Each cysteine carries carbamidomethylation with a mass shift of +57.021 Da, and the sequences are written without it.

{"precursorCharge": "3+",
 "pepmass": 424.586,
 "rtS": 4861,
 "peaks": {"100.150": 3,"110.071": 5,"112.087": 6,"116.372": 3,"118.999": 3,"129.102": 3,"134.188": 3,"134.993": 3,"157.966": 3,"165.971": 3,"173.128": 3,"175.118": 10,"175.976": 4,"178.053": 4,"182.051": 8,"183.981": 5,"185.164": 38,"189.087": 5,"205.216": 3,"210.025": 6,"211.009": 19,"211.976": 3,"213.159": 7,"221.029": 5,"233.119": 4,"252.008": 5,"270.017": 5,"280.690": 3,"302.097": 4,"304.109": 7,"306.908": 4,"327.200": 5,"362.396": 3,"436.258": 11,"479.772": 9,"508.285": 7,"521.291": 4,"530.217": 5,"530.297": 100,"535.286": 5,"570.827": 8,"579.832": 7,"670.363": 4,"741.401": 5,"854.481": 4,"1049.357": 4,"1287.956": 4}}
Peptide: LVTSLANELRR [99%]
PTMs: none; Theoretical neutral mass: 1270.7357 Da; Intensity explained: 59%; Observed mass: 1270.736 Da
Assigned peaks: immonium R-NH3 (112.087), y1 (175.118), a2 (185.164), TS internal (189.087), b2 (213.159), y7++ (436.258), y8++ (479.772), y9-H2O++ (521.291), y9++ (530.297), y10-H2O++ (570.827), y10++ (579.832), y5-NH3 (670.363), y6-NH3 (741.401), y7-NH3 (854.481)

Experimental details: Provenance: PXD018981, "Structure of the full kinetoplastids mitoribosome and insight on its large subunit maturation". Species in the dataset: Leishmania tarentolae and Trypanosoma cruzi cruzi. Digestion protease: trypsin. The peptides were measured on Q Exactive.